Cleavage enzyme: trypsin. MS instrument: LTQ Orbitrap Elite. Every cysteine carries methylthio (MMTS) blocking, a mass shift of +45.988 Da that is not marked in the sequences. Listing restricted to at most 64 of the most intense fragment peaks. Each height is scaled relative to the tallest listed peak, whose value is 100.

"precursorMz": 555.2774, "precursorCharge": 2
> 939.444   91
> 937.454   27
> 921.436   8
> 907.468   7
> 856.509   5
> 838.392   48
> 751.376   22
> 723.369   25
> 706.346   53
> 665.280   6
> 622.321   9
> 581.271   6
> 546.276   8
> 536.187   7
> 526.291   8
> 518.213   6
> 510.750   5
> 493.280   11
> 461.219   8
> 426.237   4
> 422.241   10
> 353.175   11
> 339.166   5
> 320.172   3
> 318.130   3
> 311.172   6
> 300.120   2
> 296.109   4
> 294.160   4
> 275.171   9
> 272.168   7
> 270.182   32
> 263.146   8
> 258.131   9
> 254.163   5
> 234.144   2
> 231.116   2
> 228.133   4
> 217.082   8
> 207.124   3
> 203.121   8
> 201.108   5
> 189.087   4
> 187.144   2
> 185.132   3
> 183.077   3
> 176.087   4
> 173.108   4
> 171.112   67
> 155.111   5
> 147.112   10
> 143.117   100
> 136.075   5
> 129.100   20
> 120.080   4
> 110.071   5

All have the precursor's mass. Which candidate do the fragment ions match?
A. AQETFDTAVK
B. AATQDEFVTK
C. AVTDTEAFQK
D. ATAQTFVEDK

AVTDTEAFQK, option C. Match counts for b and y ions: 1 for A, 1 for B, 9 for C and 2 for D.

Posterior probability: 0.99
What each peak is: imm(F) (120.080) | a2+ (143.117) | y1+ (147.112) | b2+ (171.112) | internal TD-CO (189.087) | internal TD (217.082) | y2+ (275.171) | internal TDT-H2O (300.120) | internal TDT (318.130) | y6-H2O++ (353.175) | y3+ (422.241) | y8-H2O++ (461.219) | y4+ (493.280) | y9-H2O++ (510.750) | p-H2O++ (546.276) | y5+ (622.321) | y6-NH3+ (706.346) | y6+ (723.369) | y7+ (838.392) | y8-H2O+ (921.436) | y8+ (939.444)